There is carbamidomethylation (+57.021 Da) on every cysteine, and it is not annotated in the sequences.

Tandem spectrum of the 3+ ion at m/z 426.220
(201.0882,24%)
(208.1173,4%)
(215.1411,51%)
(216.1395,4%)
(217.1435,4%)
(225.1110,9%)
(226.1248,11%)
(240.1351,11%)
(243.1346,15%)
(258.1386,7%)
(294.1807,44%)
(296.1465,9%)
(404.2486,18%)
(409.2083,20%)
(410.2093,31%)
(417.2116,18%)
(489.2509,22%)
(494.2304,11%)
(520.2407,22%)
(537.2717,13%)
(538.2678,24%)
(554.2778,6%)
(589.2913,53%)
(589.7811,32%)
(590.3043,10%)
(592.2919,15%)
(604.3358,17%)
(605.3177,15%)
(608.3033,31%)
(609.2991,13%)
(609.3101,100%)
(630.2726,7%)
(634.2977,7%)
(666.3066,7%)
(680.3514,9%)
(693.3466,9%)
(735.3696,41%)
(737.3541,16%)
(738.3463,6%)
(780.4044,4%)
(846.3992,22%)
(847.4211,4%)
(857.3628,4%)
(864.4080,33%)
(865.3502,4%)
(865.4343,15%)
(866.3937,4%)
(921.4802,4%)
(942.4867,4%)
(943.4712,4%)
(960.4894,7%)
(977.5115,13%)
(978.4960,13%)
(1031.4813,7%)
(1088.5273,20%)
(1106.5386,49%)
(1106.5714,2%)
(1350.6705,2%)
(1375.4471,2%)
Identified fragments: y3 (404.2486), y5 (604.3358), y6 (735.3696), y7 (864.4080), y8 2+ (489.2509), y9 (1106.5386), y10 2+ (589.2913), y7-H2O (846.3992), y9-H2O (1088.5273)
Plausible peptides: {"VAEIEMAEKEK": "99%"}
Modifications: none
Elemental formula: C54H93N13O20S
Calculated mass: 1275.6381 Da
Intensity explained: 28%
Bonds covered: 7 of 10
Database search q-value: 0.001
Observed mass: 1275.638 Da
Residues whose order the peaks leave open: A7-E8, K9-K11

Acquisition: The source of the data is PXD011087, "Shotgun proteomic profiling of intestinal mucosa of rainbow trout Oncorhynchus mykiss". The specimen is from Oncorhynchus mykiss. Recorded for this sample: material: posterior intestinal mucosa; treatment: Yersinia ruckeri biotype 2 (A7959-11) bath exposure; time: 3 days post exposure; extract: FASP tryptic digest. Digestion of the proteins employed trypsin. Acquired on TripleTOF 5600.